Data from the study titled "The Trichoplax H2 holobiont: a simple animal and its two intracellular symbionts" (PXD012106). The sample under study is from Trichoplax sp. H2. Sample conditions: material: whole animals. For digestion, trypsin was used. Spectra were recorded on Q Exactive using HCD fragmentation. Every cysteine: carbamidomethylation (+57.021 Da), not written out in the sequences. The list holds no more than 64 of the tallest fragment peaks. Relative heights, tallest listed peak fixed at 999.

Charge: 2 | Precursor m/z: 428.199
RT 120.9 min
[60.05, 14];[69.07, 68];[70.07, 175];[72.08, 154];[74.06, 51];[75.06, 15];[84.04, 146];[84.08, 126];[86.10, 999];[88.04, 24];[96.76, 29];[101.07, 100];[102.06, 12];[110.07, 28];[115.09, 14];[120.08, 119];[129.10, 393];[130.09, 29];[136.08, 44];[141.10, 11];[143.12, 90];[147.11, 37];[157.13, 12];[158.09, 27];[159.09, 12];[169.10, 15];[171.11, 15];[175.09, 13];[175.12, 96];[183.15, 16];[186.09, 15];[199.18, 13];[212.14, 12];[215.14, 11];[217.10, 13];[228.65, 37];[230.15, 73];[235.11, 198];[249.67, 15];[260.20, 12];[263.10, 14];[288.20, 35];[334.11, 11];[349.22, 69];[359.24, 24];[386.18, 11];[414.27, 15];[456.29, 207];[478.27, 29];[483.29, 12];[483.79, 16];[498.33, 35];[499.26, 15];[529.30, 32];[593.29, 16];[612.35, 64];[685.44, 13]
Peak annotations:
Imm-L/I	86.10
y1-H2O	129.10
a2	235.11
Imm-K-NH3	84.08
Imm-F	120.08
y1	147.11
y5-CH4SO	529.30
y1-NH3	130.09
y4	478.27
a1	88.04
y5	593.29
y4-CH4SO	414.27
b2	263.10
y2	260.20
int. DAM(+15.99)	334.11
Best match: DFDAM(+15.99)LK [strong]
Mods: oxidation on M5
Chemical formula: C37H58N8O13S
Calculated mass: 854.3844 Da
Intensity explained: 53%
Bond coverage: 4 of 6